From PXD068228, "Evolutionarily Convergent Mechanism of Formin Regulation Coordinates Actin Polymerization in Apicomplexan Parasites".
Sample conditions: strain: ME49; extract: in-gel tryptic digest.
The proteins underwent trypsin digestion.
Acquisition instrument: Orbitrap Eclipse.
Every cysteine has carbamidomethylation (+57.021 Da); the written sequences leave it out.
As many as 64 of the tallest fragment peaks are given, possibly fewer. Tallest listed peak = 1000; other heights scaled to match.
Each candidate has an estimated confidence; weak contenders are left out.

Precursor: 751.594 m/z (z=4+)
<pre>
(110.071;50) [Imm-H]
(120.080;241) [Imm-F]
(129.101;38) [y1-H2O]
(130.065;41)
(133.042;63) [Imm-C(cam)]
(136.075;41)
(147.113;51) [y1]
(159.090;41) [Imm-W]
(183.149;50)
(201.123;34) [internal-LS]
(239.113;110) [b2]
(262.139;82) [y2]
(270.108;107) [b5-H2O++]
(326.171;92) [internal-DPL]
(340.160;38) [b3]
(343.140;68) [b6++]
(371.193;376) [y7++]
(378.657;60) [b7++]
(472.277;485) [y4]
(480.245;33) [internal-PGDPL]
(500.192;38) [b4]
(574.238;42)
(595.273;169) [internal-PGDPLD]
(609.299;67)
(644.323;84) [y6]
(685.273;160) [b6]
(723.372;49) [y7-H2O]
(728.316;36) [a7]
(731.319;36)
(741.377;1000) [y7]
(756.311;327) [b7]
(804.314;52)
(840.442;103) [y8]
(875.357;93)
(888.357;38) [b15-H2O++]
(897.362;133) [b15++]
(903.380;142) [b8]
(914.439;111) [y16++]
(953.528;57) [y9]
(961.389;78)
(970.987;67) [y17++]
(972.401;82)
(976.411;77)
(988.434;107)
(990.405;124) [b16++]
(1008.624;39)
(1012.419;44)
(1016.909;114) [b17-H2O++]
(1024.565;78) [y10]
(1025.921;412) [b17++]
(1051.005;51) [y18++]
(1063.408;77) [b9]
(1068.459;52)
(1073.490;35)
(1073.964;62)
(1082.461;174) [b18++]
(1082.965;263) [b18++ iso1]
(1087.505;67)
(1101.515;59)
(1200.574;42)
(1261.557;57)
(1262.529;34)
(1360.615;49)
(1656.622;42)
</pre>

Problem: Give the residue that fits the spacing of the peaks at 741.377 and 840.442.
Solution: Here the gap is 99.065, a match for valine (V) with its residue mass of 99.068.

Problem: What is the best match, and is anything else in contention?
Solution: THTCGQAFCLSMFDHWAIVPGDPLDK [secure, 99%]

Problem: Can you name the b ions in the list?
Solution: b2, b3, b4, b6, b7, b8, b9, b15, b16, b17 and b18.

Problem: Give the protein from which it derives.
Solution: Elongation factor 2 family protein (TGME49_286080, S8GGS4), residues 928 to 953.